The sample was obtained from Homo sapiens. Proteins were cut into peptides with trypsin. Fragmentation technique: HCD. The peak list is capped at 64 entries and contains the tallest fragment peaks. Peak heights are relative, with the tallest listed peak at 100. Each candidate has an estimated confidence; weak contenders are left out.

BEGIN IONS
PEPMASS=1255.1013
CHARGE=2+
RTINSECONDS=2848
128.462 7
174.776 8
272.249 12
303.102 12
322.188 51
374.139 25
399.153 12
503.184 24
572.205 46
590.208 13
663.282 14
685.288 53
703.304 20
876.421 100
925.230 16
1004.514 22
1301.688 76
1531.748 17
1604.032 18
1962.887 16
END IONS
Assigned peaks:
y7: 876.421
y11: 1301.688
b6-H2O: 685.288
y2: 322.188
b5-H2O: 572.205
b3: 374.139
b4: 503.184
y8: 1004.514
b6: 703.304
b5: 590.208
b2: 303.102
Putative peptide: (ac)-MEAESIYINDPTVKPINDDFR 90%
Mods: acetylation on the N-terminus
Error: +1.5 ppm
Protein: Storkhead-box protein 1 (STOX1, Q6ZVD7)
Location: 559-579
Measured neutral mass: 2508.188 Da